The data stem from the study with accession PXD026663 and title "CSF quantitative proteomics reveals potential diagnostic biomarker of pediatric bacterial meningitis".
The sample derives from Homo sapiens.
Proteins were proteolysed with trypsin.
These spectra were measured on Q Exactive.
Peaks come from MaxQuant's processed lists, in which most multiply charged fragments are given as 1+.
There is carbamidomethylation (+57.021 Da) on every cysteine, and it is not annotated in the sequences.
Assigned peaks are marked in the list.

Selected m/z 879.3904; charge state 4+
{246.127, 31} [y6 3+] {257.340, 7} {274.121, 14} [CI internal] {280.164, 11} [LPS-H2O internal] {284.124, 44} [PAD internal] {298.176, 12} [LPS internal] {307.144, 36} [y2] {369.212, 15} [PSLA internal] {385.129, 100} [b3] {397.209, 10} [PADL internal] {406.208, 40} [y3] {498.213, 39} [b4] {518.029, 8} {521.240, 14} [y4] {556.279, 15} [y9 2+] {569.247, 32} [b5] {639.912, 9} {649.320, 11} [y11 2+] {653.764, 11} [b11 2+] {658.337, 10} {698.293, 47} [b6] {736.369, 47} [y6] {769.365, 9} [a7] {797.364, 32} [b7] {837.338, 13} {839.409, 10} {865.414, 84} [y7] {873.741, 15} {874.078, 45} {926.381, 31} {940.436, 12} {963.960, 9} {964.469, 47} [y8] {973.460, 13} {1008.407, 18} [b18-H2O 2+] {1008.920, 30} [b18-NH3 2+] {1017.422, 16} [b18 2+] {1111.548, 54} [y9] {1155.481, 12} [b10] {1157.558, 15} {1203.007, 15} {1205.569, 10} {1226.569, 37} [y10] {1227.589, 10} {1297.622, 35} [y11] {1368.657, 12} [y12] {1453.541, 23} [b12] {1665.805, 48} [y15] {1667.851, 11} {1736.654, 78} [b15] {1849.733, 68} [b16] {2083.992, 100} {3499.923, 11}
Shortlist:
  SHCIAEVENDEM[+15.9949]PADLPSLAADFVESKDVCK plus a sodium ion in place of a proton (+21.982 Da), site not determined, probability 85%